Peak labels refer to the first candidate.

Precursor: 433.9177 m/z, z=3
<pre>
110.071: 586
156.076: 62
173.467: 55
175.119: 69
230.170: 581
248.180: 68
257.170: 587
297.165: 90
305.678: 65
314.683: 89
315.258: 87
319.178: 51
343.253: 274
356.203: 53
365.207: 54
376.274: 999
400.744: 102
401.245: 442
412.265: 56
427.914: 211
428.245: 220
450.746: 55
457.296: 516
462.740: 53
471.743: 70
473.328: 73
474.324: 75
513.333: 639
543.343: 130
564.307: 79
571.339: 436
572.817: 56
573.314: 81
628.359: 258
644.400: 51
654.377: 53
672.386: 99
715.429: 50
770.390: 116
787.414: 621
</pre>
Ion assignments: 376.274 = y1 +K(+229.16), 513.333 = y2 +H, 257.170 = y2++, 628.359 = y3 +D, 314.683 = y3++, 365.207 = y4++ +T, 343.253 = b1 +(+229.16)-L, 457.296 = b2 +N, 571.339 = b3 +N, 672.386 = b4 +T, 787.414 = b5 +D, 462.740 = b6++ +H, 305.678 = y3-H2O++, 356.203 = y4-H2O++, 654.377 = b4-H2O, 770.390 = b5-NH3, 315.258 = a1, 543.343 = a3, 427.914 = precursor-H2O+++, 428.245 = precursor-NH3+++, 110.071 = imm. H, 230.170 = cleaved tag
Shortlist:
1) (+229.16)-LNNTDHK(+229.16): 0.99
Chemical formula: C50[13C]8H96N14[15N]2O17; Theoretical neutral mass: 1298.7348 Da; Mass error: -2.7 ppm; Matched intensity: 81%; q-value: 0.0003; Species: Chaetomium thermophilum

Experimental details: The origin of the sample is Thermochaetoides thermophila. The sample: strain: CGMCC 3.17990; material: mycelium; medium: CCM medium; time: 3 days growth; temperature: 30, 50 and 55 °C mixed in one TMT set; fraction: 1. Digestion was done with trypsin. Setup: Q Exactive Plus, HCD.